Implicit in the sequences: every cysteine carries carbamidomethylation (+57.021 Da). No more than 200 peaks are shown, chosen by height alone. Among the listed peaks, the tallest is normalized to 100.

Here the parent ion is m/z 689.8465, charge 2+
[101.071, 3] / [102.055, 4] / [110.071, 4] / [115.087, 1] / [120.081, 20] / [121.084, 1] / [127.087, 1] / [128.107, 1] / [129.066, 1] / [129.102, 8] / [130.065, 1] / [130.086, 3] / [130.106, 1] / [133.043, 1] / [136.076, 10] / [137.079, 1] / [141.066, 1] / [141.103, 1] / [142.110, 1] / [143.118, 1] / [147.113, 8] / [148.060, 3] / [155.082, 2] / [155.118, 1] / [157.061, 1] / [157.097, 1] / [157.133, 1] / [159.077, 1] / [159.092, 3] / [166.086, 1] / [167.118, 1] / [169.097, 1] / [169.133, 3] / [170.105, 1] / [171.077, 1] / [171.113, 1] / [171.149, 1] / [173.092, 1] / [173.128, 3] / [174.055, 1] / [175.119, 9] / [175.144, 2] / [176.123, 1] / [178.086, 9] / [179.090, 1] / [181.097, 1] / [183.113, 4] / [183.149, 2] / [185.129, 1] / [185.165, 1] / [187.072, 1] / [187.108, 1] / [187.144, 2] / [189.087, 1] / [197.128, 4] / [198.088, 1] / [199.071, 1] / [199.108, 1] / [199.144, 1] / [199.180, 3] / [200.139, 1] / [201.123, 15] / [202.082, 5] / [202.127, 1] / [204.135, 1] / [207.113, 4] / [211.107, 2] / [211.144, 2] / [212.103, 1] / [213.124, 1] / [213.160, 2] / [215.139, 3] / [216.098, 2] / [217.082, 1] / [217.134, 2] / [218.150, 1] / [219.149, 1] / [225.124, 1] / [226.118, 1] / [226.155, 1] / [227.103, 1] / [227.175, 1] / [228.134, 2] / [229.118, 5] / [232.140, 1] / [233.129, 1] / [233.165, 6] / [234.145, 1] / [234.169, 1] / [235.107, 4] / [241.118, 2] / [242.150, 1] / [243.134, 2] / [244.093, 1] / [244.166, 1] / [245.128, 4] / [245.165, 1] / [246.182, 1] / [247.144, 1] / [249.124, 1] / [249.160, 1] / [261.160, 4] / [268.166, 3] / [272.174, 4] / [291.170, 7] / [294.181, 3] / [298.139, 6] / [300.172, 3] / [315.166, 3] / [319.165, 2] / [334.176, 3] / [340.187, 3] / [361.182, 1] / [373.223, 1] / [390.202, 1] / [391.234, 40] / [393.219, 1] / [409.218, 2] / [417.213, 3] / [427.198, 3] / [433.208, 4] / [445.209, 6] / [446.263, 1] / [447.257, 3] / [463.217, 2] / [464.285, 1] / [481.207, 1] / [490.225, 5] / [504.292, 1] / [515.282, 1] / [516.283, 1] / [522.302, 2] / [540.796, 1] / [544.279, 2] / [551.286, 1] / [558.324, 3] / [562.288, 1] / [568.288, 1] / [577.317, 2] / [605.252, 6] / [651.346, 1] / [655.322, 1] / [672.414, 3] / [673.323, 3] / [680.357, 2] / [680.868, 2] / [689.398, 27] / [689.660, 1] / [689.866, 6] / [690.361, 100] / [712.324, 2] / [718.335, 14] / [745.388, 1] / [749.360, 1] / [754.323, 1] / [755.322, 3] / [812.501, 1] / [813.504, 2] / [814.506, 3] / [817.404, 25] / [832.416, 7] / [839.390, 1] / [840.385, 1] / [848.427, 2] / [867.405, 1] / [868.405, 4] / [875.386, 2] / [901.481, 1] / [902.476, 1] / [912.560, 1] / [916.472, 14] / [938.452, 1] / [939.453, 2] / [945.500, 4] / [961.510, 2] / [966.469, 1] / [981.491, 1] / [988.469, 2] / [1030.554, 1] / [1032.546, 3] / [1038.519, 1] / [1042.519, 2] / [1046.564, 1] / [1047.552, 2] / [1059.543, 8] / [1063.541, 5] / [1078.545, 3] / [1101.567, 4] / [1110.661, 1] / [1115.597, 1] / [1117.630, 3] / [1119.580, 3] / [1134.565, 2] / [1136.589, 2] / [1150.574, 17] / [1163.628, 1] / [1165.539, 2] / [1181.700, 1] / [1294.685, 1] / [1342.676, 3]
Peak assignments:
- 175.12: y1 +R
- 361.18: y3 +AD
- 490.23: y4 +E
- 605.25: y5 +D
- 718.34: y6 +L
- 817.40: y7 +V
- 916.47: y8 +V
- 1063.54: y9 +F
- 1150.57: y10 +S
- 229.12: b2 +EV
- 463.22: b4 +SF
- 562.29: b5 +V
- 211.11: b2-H2O
- 298.14: b3-H2O
- 445.21: b4-H2O
- 544.28: b5-H2O
- 102.06: a1
- 201.12: a2
- 334.18: internal VSF
- 120.08: immonium F
- 121.08: immonium F 13C
- 176.12: y1 13C
- 202.13: a2 13C
Possible peptides:
1) EVSFVVLDEADR (99%)
Mods: none
Molecular formula: C60H95N15O22
Theoretical neutral mass: 1377.6776 Da
Error: +0.6 ppm
Matched intensity: 24%
Bond coverage: 9 of 11
Neutral mass: 1377.678 Da

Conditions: The analysed material came from Nicotiana benthamiana. Experimental condition: material: leaf nuclear fractions and isolated Cajal bodies; extract: fluorescence-activated sorted nuclei and particles, crosslink reversed; method: label-free, Orbitrap Exploris 480, top20 HCD; pooled peak list. Cleaved with trypsin. Where isotope peaks gave a fragment's charge, it was converted to its singly charged m/z.